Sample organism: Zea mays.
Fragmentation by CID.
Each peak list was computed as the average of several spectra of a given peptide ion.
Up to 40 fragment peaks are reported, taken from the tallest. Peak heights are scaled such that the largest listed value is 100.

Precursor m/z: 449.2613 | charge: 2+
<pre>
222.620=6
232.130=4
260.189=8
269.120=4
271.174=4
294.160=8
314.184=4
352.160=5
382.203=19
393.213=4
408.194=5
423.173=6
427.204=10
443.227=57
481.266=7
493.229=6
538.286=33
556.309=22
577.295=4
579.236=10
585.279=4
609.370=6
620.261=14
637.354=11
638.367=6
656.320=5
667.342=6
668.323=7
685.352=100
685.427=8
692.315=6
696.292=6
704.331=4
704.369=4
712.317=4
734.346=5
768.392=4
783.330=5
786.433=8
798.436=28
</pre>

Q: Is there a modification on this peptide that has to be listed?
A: No, none to report.

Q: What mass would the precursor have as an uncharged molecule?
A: 896.508 Da, which is the difference m/z − 1.00728 multiplied by 2.

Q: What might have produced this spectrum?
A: VLELPGNR
Confidence in the match: high, 99%

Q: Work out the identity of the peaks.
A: int. PGN = 269.120 | int. LPGN = 382.203 | y4 = 443.227 | y5 = 556.309 | y6-H2O = 667.342 | y6-NH3 = 668.323 | y6 = 685.352 | y7 = 798.436